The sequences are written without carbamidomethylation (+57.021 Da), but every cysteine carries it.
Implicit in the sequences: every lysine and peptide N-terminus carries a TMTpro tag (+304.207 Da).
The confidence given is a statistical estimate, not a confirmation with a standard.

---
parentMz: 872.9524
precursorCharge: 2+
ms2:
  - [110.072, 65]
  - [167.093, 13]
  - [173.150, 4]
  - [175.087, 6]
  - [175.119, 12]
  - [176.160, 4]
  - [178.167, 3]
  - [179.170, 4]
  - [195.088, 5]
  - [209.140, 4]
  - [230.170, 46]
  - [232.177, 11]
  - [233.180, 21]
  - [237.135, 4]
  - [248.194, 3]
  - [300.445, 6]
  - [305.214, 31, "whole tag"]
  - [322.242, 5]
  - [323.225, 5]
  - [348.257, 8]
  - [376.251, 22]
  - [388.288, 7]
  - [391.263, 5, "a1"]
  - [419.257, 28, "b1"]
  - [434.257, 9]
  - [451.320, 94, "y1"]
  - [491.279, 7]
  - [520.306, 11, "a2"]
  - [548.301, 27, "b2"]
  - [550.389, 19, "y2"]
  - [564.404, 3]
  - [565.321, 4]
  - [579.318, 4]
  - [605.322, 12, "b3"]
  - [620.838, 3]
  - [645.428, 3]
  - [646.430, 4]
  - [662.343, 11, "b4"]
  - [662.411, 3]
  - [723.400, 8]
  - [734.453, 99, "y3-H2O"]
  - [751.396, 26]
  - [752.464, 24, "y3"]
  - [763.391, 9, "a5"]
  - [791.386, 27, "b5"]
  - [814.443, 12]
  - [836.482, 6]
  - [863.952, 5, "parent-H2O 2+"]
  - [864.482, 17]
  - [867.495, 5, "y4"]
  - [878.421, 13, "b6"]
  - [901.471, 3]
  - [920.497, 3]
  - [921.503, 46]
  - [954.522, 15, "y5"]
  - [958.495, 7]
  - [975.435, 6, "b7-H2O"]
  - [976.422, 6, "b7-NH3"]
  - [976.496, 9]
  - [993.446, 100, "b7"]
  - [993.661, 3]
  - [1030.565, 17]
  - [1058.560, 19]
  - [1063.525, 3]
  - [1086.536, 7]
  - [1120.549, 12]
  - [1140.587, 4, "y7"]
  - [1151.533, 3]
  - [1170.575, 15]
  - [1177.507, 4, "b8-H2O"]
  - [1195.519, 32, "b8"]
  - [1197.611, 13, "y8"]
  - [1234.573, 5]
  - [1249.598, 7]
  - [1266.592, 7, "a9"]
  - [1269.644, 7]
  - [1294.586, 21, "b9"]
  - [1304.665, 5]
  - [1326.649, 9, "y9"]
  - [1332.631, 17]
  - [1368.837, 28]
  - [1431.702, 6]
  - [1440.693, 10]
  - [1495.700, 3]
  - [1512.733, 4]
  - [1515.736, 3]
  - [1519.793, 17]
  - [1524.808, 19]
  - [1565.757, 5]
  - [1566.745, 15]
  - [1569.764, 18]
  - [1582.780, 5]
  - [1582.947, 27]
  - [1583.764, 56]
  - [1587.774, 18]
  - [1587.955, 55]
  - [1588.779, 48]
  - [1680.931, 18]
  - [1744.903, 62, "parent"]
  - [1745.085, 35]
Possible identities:
  NEGGESDW[Oxidation]VK: 90%
Modified residues: oxidation on W8
Explained intensity: 42%
Cleavages seen: 9 of 9
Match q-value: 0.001
Taxon: Homo sapiens
Neutral mass: 1743.890 Da
Residues the ladder does not order: none

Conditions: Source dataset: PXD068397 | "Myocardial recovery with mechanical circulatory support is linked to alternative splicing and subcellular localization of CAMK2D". Origin (species): Homo sapiens. Digestion protease: trypsin. For these measurements the instrument was Q Exactive HF-X. Fragment peaks have been charge-reduced to 1+ wherever their charge could be determined.